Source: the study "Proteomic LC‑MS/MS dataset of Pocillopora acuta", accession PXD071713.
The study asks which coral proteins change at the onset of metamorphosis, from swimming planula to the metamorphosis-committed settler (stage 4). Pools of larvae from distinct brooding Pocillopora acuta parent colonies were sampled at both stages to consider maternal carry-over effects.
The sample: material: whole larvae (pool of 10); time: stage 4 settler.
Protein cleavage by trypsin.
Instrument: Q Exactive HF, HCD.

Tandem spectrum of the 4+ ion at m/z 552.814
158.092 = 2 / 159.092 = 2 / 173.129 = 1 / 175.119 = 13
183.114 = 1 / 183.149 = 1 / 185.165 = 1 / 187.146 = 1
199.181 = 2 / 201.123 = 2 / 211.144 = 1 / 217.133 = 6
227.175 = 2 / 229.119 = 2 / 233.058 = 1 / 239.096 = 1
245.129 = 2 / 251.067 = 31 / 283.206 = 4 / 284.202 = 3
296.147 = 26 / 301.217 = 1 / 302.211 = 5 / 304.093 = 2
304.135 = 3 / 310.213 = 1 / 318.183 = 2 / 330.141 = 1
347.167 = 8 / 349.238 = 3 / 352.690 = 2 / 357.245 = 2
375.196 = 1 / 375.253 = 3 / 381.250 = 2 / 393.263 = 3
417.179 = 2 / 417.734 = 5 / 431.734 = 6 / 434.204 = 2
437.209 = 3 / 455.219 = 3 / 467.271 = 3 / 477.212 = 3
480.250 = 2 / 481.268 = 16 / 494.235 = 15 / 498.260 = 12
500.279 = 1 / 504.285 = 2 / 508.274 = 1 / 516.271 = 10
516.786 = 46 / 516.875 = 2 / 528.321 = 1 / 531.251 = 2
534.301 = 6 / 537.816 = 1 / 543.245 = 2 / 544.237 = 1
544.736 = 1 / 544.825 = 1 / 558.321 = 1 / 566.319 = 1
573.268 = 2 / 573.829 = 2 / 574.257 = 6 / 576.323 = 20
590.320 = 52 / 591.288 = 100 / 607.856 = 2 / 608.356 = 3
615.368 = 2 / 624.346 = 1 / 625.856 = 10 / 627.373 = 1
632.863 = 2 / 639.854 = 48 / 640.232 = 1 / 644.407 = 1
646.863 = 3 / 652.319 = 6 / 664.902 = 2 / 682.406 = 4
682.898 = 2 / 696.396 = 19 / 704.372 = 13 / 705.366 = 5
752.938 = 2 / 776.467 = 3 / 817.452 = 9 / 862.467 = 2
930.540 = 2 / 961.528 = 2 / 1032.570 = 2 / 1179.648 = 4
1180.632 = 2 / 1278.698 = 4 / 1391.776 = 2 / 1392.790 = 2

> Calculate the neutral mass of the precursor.
2207.227 Da, calculated as (m/z − 1.00728) × 4.

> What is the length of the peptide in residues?
It contains 20 residues.

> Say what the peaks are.
y1 175.12 | y3 347.17 | y4 494.24 | y5 591.29 | y5++ 296.15 | y6 704.37 | y6++ 352.69 | y7 817.45 | y8 930.54 | b6 652.32 | b8 862.47 | b8++ 431.73 | b9 961.53 | b9++ 481.27 | b10 1032.57 | b10++ 516.79 | b11++ 590.32 | b12 1278.70 | b12++ 639.85 | b13 1391.78 | b13++ 696.40 | b14++ 752.94 | y1-NH3 158.09 | y3-NH3 330.14 | y4-NH3 477.21 | y5-NH3 574.26 | b2-NH3 183.11 | b10-NH3++ 508.27 | internal PL-CO 183.15 | internal LL-CO 199.18 | internal PL 211.14 | internal PF-CO 217.13 | internal LL 227.18 | internal PF 245.13 | internal PLV 310.21 | internal VAF 318.18 | internal PLVA 381.25 | internal PFGD 417.18 | internal PLVAF 528.32 | b13 M+1 1392.79

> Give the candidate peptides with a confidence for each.
KAM(+15.99)APHPLVAFVLLLPFGDR
Assignment confidence: 99%